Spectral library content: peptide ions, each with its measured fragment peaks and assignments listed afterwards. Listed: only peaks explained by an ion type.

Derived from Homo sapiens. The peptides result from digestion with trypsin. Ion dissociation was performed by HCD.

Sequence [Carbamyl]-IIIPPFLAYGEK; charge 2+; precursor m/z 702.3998
[120.081,5] imm. F
[129.102,23] a1+
[130.086,2] y1-NH3+
[136.076,1] imm. Y
[147.113,4] y1+
[157.097,63] b1+
[183.149,2] int. IP-CO
[199.180,22] int. II-CO
[211.144,2] int. IP
[227.175,9] int. II
[242.186,9] a2+
[245.129,2] int. PF
[270.181,100] b2+
[333.177,2] y3+
[342.183,3] int. PPF
[355.269,1] a3+
[358.212,2] int. PFL
[383.264,7] b3+
[429.249,1] int. PFLA
[455.265,6] int. IPPF
[462.745,3] y8++
[496.239,6] y4+
[511.271,18] y9++
[526.300,11] int. PPFLA
[567.277,7] y5+
[680.360,5] y6+
[689.364,9] int. PPFLAY
[827.429,5] y7+
[924.481,18] y8+
[1003.518,4] y9-H2O+
[1021.534,96] y9+
[1134.617,6] y10+
Confidence in the match: very strong, 99%